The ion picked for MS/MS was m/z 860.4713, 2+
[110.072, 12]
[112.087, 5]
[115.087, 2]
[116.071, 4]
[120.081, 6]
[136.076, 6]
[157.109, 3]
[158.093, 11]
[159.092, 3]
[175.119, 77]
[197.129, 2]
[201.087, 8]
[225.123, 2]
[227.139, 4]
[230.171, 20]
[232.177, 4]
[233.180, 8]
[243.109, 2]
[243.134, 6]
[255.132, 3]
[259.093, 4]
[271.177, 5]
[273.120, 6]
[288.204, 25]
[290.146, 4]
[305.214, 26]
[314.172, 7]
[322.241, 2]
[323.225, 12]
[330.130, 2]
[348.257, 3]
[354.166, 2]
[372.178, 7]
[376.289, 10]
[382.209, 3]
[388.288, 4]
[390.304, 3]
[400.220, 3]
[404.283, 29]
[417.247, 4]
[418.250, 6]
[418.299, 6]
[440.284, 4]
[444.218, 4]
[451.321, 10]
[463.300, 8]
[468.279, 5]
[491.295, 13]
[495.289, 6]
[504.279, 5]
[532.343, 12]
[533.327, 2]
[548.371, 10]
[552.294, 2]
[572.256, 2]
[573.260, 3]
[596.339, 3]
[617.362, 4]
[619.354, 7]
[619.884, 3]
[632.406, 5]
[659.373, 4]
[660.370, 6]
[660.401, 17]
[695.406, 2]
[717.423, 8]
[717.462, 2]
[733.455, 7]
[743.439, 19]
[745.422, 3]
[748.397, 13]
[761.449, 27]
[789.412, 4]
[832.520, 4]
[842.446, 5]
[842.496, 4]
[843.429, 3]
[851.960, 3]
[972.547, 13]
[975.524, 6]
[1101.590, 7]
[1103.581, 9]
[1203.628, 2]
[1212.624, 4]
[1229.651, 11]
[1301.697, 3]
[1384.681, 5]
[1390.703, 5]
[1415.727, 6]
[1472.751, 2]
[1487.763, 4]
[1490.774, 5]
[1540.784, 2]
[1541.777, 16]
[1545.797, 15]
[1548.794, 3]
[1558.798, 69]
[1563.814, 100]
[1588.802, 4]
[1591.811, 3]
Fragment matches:
y1	175.12
y2	290.15
y4	504.28
y5	617.36
y6	745.42
y8	972.55
y9	1101.59
y10	1229.65
b1	491.30
b2	619.35
b3	748.40
b5	975.52
b6	1103.58
y1-H2O	157.11
y1-NH3	158.09
y2-NH3	273.12
y7-NH3	842.45
y10-NH3	1212.62
a1	463.30
parent-NH3++	851.96
imm R-NH3	112.09
imm W	159.09
tag ion	305.21
Possible sequences: {"[TMTpro]-WQELNQLTIDR": "99%"}
PTMs: a TMTpro tag on the N-terminus | Precursor mass error: +0.2 ppm | Intensity explained: 27% | Backbone bonds with an ion: 8 of 10 | From protein: Dystonin (DST, Q03001) | Residues: 4606-4616 | Observed mass: 1718.928 Da | Order taken from the database: L4-N5, T8-I9

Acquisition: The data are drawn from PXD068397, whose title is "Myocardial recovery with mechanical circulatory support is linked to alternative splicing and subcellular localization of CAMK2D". Taxon: Homo sapiens. Digestion protease: trypsin. Tandem mass spectra were obtained on Q Exactive HF-X. Multiply charged fragments may be listed at their singly charged m/z, since the data were charge-deconvoluted.